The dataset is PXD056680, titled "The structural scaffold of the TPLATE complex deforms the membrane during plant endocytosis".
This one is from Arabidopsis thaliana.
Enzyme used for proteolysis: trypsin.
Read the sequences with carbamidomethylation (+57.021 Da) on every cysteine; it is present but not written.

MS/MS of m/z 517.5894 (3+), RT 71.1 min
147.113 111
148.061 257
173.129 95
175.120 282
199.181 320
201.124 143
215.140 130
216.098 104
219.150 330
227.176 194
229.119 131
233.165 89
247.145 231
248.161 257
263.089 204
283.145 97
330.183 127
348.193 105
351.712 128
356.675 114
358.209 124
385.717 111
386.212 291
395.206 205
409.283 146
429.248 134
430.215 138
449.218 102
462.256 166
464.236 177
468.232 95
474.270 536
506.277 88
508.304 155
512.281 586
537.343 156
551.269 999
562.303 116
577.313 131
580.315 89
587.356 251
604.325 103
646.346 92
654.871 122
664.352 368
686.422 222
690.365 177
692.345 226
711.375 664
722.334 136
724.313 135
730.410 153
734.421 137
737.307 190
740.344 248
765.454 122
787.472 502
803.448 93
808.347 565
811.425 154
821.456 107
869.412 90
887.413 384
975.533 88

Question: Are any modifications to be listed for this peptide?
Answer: None.

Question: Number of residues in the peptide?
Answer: Peptide length = 13 residues.

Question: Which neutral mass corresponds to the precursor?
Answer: From (m/z − 1.00728) × 3 we get 1549.746 Da.

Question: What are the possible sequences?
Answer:
- ELHSLCFISTDTK (99%)

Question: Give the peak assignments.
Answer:
147.113 y1
215.140 a2
248.161 y2
330.183 int(FIS-H2O)
348.193 int(FIS)
449.218 b4-H2O
464.236 y4
551.269 y5
562.303 b5-H2O
580.315 b5
646.346 y6-H2O
664.352 y6
722.334 b6-H2O
740.344 b6
811.425 y7
869.412 b7-H2O
887.413 b7

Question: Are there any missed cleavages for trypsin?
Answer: No, none.

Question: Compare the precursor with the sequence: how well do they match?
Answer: Expected m/z 517.5888; deviation +1.1 ppm.

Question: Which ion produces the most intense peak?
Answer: The ion observed at m/z 551.269 is y5. It represents the last 5 residues (STDTK), charge 1+.